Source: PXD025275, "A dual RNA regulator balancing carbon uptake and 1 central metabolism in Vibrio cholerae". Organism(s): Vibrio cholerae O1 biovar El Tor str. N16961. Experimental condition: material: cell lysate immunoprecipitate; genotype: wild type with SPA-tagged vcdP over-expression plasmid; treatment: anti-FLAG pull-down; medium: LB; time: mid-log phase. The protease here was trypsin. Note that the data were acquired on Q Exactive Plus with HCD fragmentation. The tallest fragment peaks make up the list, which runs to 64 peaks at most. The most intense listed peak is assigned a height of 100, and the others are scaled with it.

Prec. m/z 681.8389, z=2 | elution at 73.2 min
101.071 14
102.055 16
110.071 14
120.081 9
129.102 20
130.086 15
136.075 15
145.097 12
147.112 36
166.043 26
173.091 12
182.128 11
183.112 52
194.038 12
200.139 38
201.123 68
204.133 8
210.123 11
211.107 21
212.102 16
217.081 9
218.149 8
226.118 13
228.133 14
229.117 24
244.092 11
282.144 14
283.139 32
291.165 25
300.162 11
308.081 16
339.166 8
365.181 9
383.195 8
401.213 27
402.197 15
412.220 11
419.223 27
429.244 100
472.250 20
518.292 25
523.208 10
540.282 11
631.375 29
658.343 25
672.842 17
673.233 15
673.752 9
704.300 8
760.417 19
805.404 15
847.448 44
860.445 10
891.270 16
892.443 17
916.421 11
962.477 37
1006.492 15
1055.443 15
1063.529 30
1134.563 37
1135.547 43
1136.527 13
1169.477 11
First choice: QVENSFTQPNAK 0.99
Modified residues: none
Chemical formula: C58H91N17O21
Precursor error: +4.2 ppm
Share of listed intensity explained: 37%
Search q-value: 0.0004
Protein: tRNA/tmRNA (uracil-C(5))-methyltransferase (trmA, Q9KVJ0)
Organism: Vibrio cholerae
Measured neutral mass: 1361.663 Da
Ions assigned: {"a1": 101.071, "imm E": 102.055, "imm F": 120.081, "y1-H2O": 129.102, "y1-NH3": 130.086, "y1": 147.112, "a2": 200.139, "y2-NH3": 201.123, "b2-H2O": 210.123, "b2-NH3": 211.107, "y2": 218.149, "b2": 228.133, "PNA internal": 283.139, "b3-H2O": 339.166, "y4-NH3": 412.220, "y4": 429.244, "y6": 658.343, "y8": 892.443, "b8-H2O": 916.421, "y9": 1006.492}